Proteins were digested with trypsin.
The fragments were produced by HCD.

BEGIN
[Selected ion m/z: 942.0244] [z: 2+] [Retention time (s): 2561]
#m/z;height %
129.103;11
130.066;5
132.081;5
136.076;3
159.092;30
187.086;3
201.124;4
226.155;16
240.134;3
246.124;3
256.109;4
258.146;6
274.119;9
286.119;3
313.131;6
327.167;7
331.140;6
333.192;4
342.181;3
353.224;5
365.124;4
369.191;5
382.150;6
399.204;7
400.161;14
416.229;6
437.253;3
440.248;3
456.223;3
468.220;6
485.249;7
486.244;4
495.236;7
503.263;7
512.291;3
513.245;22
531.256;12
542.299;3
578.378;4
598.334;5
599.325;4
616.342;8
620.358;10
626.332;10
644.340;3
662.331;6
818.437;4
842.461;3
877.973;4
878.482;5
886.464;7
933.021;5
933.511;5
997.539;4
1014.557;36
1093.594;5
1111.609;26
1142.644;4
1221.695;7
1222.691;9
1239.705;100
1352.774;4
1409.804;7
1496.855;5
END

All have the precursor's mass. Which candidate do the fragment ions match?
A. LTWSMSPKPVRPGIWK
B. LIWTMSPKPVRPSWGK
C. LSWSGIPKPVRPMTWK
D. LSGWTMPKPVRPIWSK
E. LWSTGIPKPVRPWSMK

Candidate C: LSWSGIPKPVRPMTWK. Ion matches (b and y): 1 for A, 0 for B, 14 for C, 2 for D and 1 for E.

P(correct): 0.99
Annotated peaks: {"y10": 1239.705, "y8": 1014.557, "imm W": 159.092, "b5-H2O": 513.245, "PK internal": 226.155, "b5": 531.256, "y1-H2O": 129.103, "y10^2": 620.358, "b6-H2O": 626.332, "y10-NH3": 1222.691, "SW internal": 274.119, "a6": 616.342, "b11": 1221.695, "a5": 503.263, "y12": 1409.804, "y5": 662.331, "WSG internal": 331.140, "WSG-H2O internal": 313.131, "y3-H2O": 416.229, "SGI internal": 258.146, "b3-H2O": 369.191, "y13": 1496.855, "parent-NH3^2": 933.511, "parent-H2O^2": 933.021, "y8-NH3": 997.539, "SW-H2O internal": 256.109, "b2": 201.124, "y6": 818.437, "y2": 333.192, "y11": 1352.774, "PKPVR internal": 578.378, "y9": 1142.644, "SGI-H2O internal": 240.134, "SW-CO internal": 246.124, "b4-H2O": 456.223, "b6": 644.340}